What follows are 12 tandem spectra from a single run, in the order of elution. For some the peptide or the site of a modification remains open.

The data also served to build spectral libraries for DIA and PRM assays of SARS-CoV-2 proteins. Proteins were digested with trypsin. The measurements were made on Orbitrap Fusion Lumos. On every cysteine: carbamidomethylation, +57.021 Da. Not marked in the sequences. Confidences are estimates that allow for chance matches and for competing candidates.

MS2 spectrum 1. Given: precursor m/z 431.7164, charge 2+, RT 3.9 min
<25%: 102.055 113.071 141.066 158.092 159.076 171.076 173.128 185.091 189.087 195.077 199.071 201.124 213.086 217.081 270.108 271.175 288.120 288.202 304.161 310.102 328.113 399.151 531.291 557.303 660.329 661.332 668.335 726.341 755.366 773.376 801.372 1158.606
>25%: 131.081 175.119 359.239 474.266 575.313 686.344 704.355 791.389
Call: ASETDALR [very strong]
Formula: C34H59N11O15; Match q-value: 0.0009; Order not shown by the fragments: none
What each peak is: 175.119 y1, 288.202 y2, 359.239 y3, 474.266 y4, 575.313 y5, 704.355 y6, 791.389 y7, 159.076 b2, 288.120 b3, 158.092 y1-17, 271.175 y2-17, 557.303 y5-18, 686.344 y6-18, 773.376 y7-18, 141.066 b2-18, 270.108 b3-18, 131.081 a2, 189.087 internal SE-28, 199.071 internal SE-18, 217.081 internal SE, 102.055 immonium E

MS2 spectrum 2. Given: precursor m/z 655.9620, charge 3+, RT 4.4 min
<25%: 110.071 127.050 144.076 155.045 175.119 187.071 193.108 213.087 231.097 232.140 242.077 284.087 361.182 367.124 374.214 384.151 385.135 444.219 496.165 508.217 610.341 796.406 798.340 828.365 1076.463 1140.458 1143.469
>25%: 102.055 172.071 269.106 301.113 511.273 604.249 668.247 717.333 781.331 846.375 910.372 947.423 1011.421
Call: HMTLEGEEENGEVHQAR [strong]
Formula: C79H124N26O31S; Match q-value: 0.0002; Order not shown by the fragments: H1-M2, T3-E7, E8-N10, G11-E12, Q15-A16
What each peak is: 175.119 y1, 374.214 y3, 511.273 y4, 610.341 y5, 796.406 y7, 269.106 b2, 798.340 b7, 102.055 immonium E, 110.071 immonium H

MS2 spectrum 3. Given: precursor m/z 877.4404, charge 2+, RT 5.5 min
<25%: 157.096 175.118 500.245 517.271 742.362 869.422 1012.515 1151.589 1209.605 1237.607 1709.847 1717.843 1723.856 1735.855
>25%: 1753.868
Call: SPSWQRPNQGVPSTGR [weak]
What each peak is: 175.118 y1, 517.271 y5, 1012.515 y10, 742.362 b6, 1237.607 b11, 500.245 y5-17, 1151.589 y11-17, 157.096 a2, 1209.605 a11, 1753.868 parent

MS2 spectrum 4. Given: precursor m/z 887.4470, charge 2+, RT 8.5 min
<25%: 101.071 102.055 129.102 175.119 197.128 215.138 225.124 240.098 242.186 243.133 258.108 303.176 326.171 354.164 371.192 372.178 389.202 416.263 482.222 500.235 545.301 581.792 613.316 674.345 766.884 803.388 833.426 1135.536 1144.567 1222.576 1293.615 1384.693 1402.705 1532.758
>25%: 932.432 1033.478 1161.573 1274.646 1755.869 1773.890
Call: ELEQLKTEEEELQR [very strong]
Formula: C74H124N20O30; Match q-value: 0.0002; Order not shown by the fragments: E1-L2
What each peak is: 175.119 y1, 303.176 y2, 416.263 y3, 545.301 y4, 674.345 y5, 803.388 y6, 932.432 y7, 1033.478 y8, 1161.573 y9, 1274.646 y10, 1402.705 y11, 243.133 b2, 372.178 b3, 500.235 b4, 613.316 b5, 1384.693 y11-18, 225.124 b2-18, 354.164 b3-18, 482.222 b4-18, 102.055 a1, 215.138 a2, 1773.890 parent, 240.098 internal EQ-18, 242.186 internal LK, 258.108 internal EQ, 371.192 internal LEQ, 101.071 immonium Q

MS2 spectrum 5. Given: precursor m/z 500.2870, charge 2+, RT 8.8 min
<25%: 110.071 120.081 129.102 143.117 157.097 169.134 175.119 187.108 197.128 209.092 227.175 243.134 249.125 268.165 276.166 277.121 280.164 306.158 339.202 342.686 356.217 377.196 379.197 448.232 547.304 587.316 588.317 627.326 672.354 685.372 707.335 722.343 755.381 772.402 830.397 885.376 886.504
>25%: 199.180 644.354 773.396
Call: IIEPVAAMR [very strong]
Formula: C44H78N12O12S; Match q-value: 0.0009; Order not shown by the fragments: none
What each peak is: 175.119 y1, 306.158 y2, 377.196 y3, 448.232 y4, 547.304 y5, 644.354 y6, 773.396 y7, 227.175 b2, 356.217 b3, 627.326 y6-17, 755.381 y7-18, 199.180 a2, 169.134 internal PV-28, 197.128 internal PV, 243.134 internal IE, 268.165 internal PVA, 339.202 internal PVAA

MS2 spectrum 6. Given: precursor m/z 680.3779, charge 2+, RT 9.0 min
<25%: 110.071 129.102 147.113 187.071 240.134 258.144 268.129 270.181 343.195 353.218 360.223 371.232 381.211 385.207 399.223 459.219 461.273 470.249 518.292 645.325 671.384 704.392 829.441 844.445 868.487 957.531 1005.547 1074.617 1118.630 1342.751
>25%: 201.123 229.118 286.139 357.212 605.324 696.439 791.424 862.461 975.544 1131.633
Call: VEGVLASVSGTNVK [very strong]
Formula: C58H102N16O21; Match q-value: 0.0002; Order not shown by the fragments: V1-E2, N12-V13
What each peak is: 147.113 y1, 360.223 y3, 461.273 y4, 518.292 y5, 605.324 y6, 704.392 y7, 791.424 y8, 862.461 y9, 975.544 y10, 1074.617 y11, 1131.633 y12, 229.118 b2, 286.139 b3, 385.207 b4, 129.102 y1-18, 343.195 y3-17, 844.445 y9-18, 957.531 y10-18, 268.129 b3-18, 201.123 a2, 258.144 a3, 357.212 a4, 187.071 internal EG, 270.181 internal GVL, 399.223 internal EGVL

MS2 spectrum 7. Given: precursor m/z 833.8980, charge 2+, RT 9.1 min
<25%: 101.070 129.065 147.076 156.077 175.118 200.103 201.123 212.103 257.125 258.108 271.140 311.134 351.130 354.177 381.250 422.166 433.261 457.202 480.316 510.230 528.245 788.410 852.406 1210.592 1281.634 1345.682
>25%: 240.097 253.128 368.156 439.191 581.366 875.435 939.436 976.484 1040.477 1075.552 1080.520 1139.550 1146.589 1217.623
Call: EQQAAVTSSIM[+15.9949]QAMR [moderate]; alternatively EQQAAVTSSIMQAM[+15.9949]R [very weak]
The fragments leave the site open.
What each peak is (first sequence): 175.118 y1, 852.406 y7, 939.436 y8, 1040.477 y9, 1139.550 y10, 1210.592 y11, 1281.634 y12, 258.108 b2, 457.202 b4, 528.245 b5, 788.410 y7-64, 875.435 y8-64, 976.484 y9-64, 1075.552 y10-64, 1146.589 y11-64, 1217.623 y12-64, 1345.682 y13-64, 240.097 b2-18, 368.156 b3-18, 439.191 b4-18, 510.230 b5-18, 200.103 internal QA, 201.123 internal VT, 257.125 internal QQ, 271.140 internal QAA, 101.070 immonium Q

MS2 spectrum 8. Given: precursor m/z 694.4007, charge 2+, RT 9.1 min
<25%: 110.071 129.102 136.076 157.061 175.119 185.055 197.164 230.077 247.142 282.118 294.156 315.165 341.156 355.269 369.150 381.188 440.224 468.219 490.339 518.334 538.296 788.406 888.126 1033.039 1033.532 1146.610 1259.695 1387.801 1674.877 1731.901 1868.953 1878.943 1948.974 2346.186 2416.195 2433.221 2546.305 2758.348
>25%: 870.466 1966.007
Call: KLLYPLQEVER [very strong]
Formula: C64H106N16O18; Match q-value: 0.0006; Order not shown by the fragments: P5-E10
What each peak is: 175.119 y1, 870.466 y7, 1033.532 y8, 1146.610 y9, 1259.695 y10, 355.269 b3, 518.334 b4, 490.339 a4, 136.076 immonium Y

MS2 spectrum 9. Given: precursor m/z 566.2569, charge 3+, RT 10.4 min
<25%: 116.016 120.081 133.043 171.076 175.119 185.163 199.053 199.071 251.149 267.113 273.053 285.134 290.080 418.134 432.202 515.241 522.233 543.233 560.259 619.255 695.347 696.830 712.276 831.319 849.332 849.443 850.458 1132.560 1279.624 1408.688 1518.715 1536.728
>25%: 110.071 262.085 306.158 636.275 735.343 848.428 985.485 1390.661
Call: CEQFFHLVNSEMR [very strong]
Formula: C73H109N21O22S2; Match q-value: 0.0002; Order not shown by the fragments: S10-E11
What each peak is: 175.119 y1, 306.158 y2, 522.233 y4, 636.275 y5, 735.343 y6, 848.428 y7, 985.485 y8, 1132.560 y9, 1279.624 y10, 1536.728 y12, 290.080 b2, 418.134 b3, 712.276 b5, 849.332 b6, 619.255 y5-17, 1390.661 y11-17, 1518.715 y12-18, 831.319 b6-18, 133.043 a1, 262.085 a2, 251.149 internal HL, 285.134 internal FH, 432.202 internal FFH, 560.259 internal QFFH, 110.071 immonium H, 120.081 immonium F

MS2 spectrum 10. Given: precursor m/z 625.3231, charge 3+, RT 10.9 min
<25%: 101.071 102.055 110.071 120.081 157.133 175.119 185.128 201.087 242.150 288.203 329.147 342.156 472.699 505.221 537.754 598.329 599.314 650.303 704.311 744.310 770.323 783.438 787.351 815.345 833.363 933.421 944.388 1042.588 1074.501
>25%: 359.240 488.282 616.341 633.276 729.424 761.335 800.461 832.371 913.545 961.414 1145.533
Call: FGHYQQAELALQEAIR [very strong]
Formula: C84H128N24O25; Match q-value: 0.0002; Order not shown by the fragments: F1-H3
What each peak is: 175.119 y1, 288.203 y2, 359.240 y3, 488.282 y4, 616.341 y5, 729.424 y6, 800.461 y7, 913.545 y8, 1042.588 y9, 342.156 b3, 505.221 b4, 633.276 b5, 761.335 b6, 832.371 b7, 961.414 b8, 1074.501 b9, 537.754 b9(2+), 1145.533 b10, 598.329 y5-18, 599.314 y5-17, 783.438 y7-17, 744.310 b6-17, 815.345 b7-17, 944.388 b8-17, 472.699 b8-17(2+), 933.421 a8, 157.133 internal LA-28, 185.128 internal LA, 201.087 internal AE, 242.150 internal LQ, 329.147 internal QAE, 101.071 immonium Q, 102.055 immonium E, 110.071 immonium H, 120.081 immonium F

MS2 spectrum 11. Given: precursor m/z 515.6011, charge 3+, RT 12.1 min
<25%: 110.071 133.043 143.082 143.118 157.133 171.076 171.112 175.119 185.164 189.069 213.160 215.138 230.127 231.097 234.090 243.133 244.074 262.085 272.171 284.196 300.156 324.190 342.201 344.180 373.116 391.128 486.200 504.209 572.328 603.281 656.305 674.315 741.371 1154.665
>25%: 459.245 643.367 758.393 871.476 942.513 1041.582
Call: CTEIVAIDALHFR [very strong]
Formula: C68H109N19O20S; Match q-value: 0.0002; Order not shown by the fragments: C1-T2, H11-F12
What each peak is: 175.119 y1, 459.245 y3, 230.127 y3(2+), 572.328 y4, 643.367 y5, 758.393 y6, 871.476 y7, 942.513 y8, 1041.582 y9, 1154.665 y10, 262.085 b2, 391.128 b3, 504.209 b4, 603.281 b5, 674.315 b6, 741.371 y6-17, 244.074 b2-18, 373.116 b3-18, 486.200 b4-18, 656.305 b6-18, 133.043 a1, 234.090 a2, 143.118 internal VA-28, 171.112 internal VA, 185.164 internal IV-28, 213.160 internal IV, 215.138 internal EI-28, 231.097 internal TE, 243.133 internal EI, 284.196 internal IVA, 300.156 internal AID, 324.190 internal EIV-18, 342.201 internal EIV, 344.180 internal TEI, 110.071 immonium H

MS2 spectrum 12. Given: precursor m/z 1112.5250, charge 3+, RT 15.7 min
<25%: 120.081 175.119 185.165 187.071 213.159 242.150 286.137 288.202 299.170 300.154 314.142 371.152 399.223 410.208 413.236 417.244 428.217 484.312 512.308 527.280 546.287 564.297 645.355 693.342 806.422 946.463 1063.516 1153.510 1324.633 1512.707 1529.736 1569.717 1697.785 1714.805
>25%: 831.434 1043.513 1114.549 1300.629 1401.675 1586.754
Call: GPSEGFTSDKFPSEGLLDFNFEQLESQTTK [strong]
Formula: C148H219N35O53; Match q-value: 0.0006; Order not shown by the fragments: G1-E4, G5-F11, S13-L17, D18-F19, N20-F21, E22-Q23, S26-K30
What each peak is: 564.297 y5, 693.342 y6, 806.422 y7, 1063.516 y9, 1324.633 y11, 1586.754 y13, 1043.513 y18(2+), 371.152 b4, 1153.510 b11, 546.287 y5-18, 1569.717 y13-17, 300.154 internal EGL, 399.223 internal GLLD, 413.236 internal EGLL, 120.081 immonium F